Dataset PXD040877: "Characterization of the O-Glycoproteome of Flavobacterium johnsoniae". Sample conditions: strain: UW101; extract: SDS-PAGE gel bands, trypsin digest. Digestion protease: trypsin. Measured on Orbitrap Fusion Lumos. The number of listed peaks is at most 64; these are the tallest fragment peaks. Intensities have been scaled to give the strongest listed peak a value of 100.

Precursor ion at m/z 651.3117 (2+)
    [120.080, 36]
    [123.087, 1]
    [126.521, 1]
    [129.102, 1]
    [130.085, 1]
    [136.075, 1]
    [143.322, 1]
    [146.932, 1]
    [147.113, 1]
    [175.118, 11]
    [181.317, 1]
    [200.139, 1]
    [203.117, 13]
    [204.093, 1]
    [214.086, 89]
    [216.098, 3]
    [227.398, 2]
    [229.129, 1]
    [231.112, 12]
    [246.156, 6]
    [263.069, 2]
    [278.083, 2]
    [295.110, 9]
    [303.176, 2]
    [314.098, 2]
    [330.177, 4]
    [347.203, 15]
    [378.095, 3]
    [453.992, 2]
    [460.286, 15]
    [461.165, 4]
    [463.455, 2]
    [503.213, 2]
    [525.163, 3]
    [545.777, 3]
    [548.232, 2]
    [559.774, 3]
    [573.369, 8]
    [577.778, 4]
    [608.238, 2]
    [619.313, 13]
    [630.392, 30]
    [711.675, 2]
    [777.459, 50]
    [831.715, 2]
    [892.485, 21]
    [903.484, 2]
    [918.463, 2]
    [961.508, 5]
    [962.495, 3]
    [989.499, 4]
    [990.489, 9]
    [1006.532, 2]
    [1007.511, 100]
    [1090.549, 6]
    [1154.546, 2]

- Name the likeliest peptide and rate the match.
  #1 FM[+15.9949]N[+0.9840]DFGLITAR | 0.99

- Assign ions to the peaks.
    120.080 immonium F
  175.118 y1
  229.129 y2-17
  231.112 b2-64
  246.156 y2
  263.069 internal-M[+15.9949]N[+0.9840]
  295.110 b2
  330.177 y3-17
  347.203 y3
  378.095 internal-M[+15.9949]N[+0.9840]D
  460.286 y4
  461.165 b4-64
  525.163 b4
  545.777 y10-64^2+
  573.369 y5
  577.778 y10^2+
  619.313 prec-64^2+
  630.392 y6
  777.459 y7
  892.485 y8
  989.499 y9-18
  990.489 y9-17
  1007.511 y9
  1090.549 y10-64
  1154.546 y10